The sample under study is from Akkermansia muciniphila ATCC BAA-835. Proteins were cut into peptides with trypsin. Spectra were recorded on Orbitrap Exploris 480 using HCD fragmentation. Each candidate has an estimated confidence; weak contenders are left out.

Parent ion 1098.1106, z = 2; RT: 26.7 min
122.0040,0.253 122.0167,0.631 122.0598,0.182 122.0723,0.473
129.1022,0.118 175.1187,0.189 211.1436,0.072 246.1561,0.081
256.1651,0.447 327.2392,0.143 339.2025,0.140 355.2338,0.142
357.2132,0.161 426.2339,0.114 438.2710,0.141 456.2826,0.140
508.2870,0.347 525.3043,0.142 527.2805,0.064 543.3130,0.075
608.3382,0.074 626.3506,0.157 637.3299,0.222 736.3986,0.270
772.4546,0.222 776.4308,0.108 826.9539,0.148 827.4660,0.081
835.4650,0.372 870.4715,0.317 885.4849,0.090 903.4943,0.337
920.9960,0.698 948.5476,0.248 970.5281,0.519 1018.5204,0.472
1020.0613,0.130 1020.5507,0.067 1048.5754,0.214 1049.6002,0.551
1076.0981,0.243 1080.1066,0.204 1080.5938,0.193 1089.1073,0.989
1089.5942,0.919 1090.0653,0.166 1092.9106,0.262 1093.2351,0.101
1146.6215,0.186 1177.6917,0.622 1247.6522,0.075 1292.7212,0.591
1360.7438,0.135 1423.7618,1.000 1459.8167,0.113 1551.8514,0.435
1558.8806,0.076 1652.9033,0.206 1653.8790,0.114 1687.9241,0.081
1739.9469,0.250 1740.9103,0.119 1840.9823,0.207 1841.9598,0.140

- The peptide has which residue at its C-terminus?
  Residue: arginine (R).

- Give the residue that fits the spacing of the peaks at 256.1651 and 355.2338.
  The distance between the peaks is 99.0687, which fits the residue mass of valine (V), 99.0684.

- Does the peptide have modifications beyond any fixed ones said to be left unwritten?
  Modifications to report: none.

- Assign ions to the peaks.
  y1	175.1187
y2	246.1561
y4	508.2870
y5	637.3299
y6	736.3986
y7	835.4650
y8	948.5476
y9	1049.6002
y10	1177.6917
y11	1292.7212
y12	1423.7618
y13	1551.8514
y13++	776.4308
y14	1652.9033
y14++	826.9539
y15	1739.9469
y15++	870.4715
y16	1840.9823
y16++	920.9960
y17++	970.5281
y18++	1020.0613
y19++	1048.5754
b3	256.1651
b4	355.2338
b5	456.2826
b6	543.3130
b8	772.4546
b9	903.4943
b10	1018.5204
b11	1146.6215
b13	1360.7438
b14	1459.8167
b15	1558.8806
b16	1687.9241
b5-H2O	438.2710
b6-H2O	525.3043
b7-H2O	626.3506
b9-H2O	885.4849
a2	129.1022
a4	327.2392
p-H2O++	1089.1073
p-NH3++	1089.5942
int(GVVT)	357.2132

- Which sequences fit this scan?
    VGVVTSTKMDKTIVVEYVAR - almost certain

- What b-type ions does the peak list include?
  b3, b4, b5, b6, b8, b9, b10, b11, b13, b14, b15 and b16.